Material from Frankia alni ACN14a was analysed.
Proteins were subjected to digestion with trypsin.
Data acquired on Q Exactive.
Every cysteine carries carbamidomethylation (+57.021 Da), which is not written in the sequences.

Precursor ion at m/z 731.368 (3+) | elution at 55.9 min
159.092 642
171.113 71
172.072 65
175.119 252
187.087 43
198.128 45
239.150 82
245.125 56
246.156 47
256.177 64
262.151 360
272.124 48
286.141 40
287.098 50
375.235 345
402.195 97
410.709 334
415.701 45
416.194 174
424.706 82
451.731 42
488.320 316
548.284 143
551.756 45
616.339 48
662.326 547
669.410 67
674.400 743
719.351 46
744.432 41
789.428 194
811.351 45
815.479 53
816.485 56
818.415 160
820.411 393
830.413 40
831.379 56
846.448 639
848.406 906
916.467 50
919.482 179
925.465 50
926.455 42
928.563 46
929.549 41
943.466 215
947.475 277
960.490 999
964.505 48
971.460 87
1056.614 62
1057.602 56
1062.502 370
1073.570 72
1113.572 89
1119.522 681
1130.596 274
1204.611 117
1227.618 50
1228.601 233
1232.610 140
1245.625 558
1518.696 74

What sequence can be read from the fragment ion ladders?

Given a precursor m/z of 731.368 and a charge of 3+, the neutral mass equals 2191.082 Da.

Start at 19.018 (water plus a proton) and follow the y series from the C-terminus:
y1 175.119: +156.101 = R
y2 262.151: +87.032 = S
y3 375.235: +113.084 = L/I
y4 488.320: +113.085 = L/I
y5 674.400: +186.080 = W
y6 789.428: +115.028 = D
y7 846.448: +57.020 = G
y8 960.490: +114.042 = N
y9 1073.570: +113.080 = L/I
y10 1130.596: +57.026 = G
y11 1245.625: +115.029 = D
Taking the last y ion from MH+ leaves 946.46 = a gap that this step does not resolve

b series, N-terminal residue first, counted from a proton (1.007):
b2 256.177: +255.170 = a mass that would fit R + V
b4 548.284: +292.107 = a mass that would fit E + Y
b5 662.326: +114.042 = N
b6 848.406: +186.080 = W
b7 947.475: +99.069 = V
b8 1062.502: +115.027 = D
b9 1119.522: +57.020 = G
b10 1232.610: +113.088 = L/I
b ion 1518.696: +286.086 = a gap that this step does not resolve

What the steps support is (255.170 Da)(292.107 Da)NWVDGLNGDWLLSR; they leave the rest open. I and L are not distinguished.

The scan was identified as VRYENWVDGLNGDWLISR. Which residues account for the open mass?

VR weighs 255.170, for the gap of 255.170.
YE weighs 292.106, for the gap of 292.107.
Whole peptide: calculated 2191.081 Da, measured 2191.082.

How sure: 99%
Marked peaks:
159.09	Imm-W
171.11	int(GL)
172.07	int(NG)
175.12	y1
239.15	b2-17
245.13	y2-17
256.18	b2
262.15	y2
272.12	int(VDG)
286.14	int(DGL)
287.10	int(NGD)
375.24	y3
415.70	b6-18^2
416.19	b6-17^2
424.71	b6^2
488.32	y4
548.28	b4
551.76	b9-17^2
662.33	b5
674.40	y5
789.43	y6
820.41	a6
831.38	b6-17
846.45	y7
848.41	b6
919.48	a7
943.47	y8-17
947.48	b7
960.49	y8
1062.50	b8
1073.57	y9
1113.57	y10-17
1119.52	b9
1130.60	y10
1204.61	a10
1227.62	y11-18
1228.60	y11-17
1232.61	b10
1245.63	y11
1518.70	b13